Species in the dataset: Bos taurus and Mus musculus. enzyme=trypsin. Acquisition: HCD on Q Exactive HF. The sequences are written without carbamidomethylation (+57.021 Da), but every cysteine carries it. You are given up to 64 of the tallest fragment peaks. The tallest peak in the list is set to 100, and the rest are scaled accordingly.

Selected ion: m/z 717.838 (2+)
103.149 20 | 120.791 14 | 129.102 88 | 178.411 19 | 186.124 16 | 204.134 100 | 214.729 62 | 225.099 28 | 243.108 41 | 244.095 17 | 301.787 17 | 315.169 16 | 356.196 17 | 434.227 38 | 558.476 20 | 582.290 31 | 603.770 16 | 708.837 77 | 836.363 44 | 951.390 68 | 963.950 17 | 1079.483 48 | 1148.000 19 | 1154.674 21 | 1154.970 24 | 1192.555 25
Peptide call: QNLKDTGEN(deam)TEGK
Certainty: 0.98
Modified residues: deamidation on N9
Formula: C57H95N17O26
Matched intensity: 68%
Bonds covered: 6 of 12
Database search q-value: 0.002
Protein's organism: Mus musculus
Order taken from the database: Q1-N2, T6-N9, T10-E11, G12-K13
Peak identities:
y1-H2O: 129.10
y2-H2O: 186.12
y2: 204.13
b2-H2O: 225.10
b2: 243.11
y3-H2O: 315.17
b3: 356.20
y4: 434.23
b5-NH3: 582.29
precursor-H2O 2+: 708.84
y8: 836.36
y9: 951.39
y10: 1079.48